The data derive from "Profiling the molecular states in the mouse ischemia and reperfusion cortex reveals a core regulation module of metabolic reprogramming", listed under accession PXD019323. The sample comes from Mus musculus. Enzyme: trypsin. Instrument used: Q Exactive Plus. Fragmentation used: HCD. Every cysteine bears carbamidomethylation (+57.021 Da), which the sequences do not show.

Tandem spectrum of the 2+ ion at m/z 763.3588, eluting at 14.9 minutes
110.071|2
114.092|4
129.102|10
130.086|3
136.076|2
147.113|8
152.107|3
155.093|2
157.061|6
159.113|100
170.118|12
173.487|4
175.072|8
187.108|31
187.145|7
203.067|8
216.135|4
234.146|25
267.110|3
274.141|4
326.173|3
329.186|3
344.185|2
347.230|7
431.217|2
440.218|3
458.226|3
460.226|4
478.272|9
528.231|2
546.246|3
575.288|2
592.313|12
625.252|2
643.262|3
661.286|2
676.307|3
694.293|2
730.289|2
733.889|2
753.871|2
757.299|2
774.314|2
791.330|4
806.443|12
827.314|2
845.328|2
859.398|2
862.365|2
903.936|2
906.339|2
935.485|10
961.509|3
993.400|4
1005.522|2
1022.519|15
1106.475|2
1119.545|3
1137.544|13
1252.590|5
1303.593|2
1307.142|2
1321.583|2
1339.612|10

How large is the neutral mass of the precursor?
1524.703 Da, where the mass equals 2 times (m/z − 1.00728).

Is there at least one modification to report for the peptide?
Yes, the peptide bears hydroxyisobutyrylation on K8.

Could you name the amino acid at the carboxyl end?
Lysine, symbol K.

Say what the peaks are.
147.113 is y1 +K; 234.146 is y2 +S; 347.230 is y3 +I; 478.272 is y4 +M; 592.313 is y5 +N; 806.443 is y6 +K(hib); 935.485 is y7 +E; 1022.519 is y8 +S; 1137.544 is y9 +D; 1252.590 is y10 +D; 1339.612 is y11 +S; 187.108 is b2 +SV; 274.141 is b3 +S; 129.102 is y1-H2O; 130.086 is y1-NH3; 216.135 is y2-H2O; 575.288 is y5-NH3; 1119.545 is y9-H2O; 1321.583 is y11-H2O; 159.113 is a2; 175.072 is int SD-CO; 203.067 is int SD; 326.173 is int EK(hib)-H2O; 329.186 is int K(hib)N; 344.185 is int EK(hib); 431.217 is int SEK(hib); 440.218 is int EK(hib)N-H2O; 458.226 is int EK(hib)N; 460.226 is int K(hib)NM; 546.246 is int DSEK(hib)

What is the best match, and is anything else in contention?
1) SVSDDSEK(hib)NMISK | 0.90

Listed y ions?
y1, y2, y3, y4, y5, y6, y7, y8, y9, y10 and y11.

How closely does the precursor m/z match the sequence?
The mass error is +3.5 ppm, as the calculated m/z is 763.3562.

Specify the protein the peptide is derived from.
Cullin-3 (Cul3, Q9JLV5), residues 445 to 457 (shared; other genes: 1).

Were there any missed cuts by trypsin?
None were missed.